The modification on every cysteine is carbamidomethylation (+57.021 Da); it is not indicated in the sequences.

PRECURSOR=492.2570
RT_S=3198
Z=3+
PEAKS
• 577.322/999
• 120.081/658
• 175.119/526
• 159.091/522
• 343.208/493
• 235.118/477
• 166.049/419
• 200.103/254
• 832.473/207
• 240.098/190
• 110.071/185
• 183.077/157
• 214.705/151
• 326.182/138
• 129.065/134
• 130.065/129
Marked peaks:
mz,ion
175.119,y1 +R
343.208,y3 +PA
577.322,y5 +PH
832.473,y8 +AAL
200.103,b2 +AQ
326.182,y3-NH3
183.077,b2-NH3
235.118,int(PH)
110.071,imm H
159.091,imm W
Peptide call: AQQEWAALPHPAR
Confidence: strong
Other candidates: none
Theoretical neutral mass: 1473.7477 Da
Mass error: +1.0 ppm
Explained intensity: 70%
Bonds covered: 5 of 12
Stretches of unproven order: A1-Q2, Q3-W5, A6-L8, P9-H10, P11-A12

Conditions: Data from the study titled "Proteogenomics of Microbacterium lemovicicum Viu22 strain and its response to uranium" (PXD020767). Organism of origin: Microbacterium sp. LEw-1055. Experimental condition: strain: Viu22. Digestion was done with trypsin. The instrument in this experiment was Q Exactive HF.